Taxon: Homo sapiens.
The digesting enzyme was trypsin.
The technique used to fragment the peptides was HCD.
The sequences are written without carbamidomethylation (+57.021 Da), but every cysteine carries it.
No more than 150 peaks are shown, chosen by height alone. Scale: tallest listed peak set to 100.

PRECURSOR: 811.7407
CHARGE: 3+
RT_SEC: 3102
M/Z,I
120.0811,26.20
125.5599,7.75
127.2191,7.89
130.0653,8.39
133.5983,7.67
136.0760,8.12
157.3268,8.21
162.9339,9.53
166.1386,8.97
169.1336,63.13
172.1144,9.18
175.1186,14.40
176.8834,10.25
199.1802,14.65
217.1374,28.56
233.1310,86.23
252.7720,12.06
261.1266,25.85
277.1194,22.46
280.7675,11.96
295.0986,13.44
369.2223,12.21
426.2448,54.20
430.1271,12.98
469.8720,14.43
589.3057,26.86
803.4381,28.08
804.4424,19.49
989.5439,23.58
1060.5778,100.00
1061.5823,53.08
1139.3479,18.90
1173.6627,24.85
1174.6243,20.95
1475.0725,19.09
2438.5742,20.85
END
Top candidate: M(+15.99)IFEVMQNNHIASVTLYGPPR (prob. 0.85)
PTMs: oxidation on M1
Molecular formula: C108H169N29O31S2
Error: +0.9 ppm
Species: Homo sapiens
Neutral mass: 2432.200 Da
Order not fixed by the main ion series: M1-I2, F3-H10, S13-V14, T15-L16
Ion assignments: 120.0811 = imm(F), 136.0760 = imm(Y), 175.1186 = y1, 233.1310 = a2, 261.1266 = b2, 277.1194 = FE internal, 369.2223 = y3, 426.2448 = y4, 589.3057 = y5, 803.4381 = y7, 804.4424 = y7 isotope, 989.5439 = y9, 1060.5778 = y10, 1061.5823 = y10 isotope, 1173.6627 = y11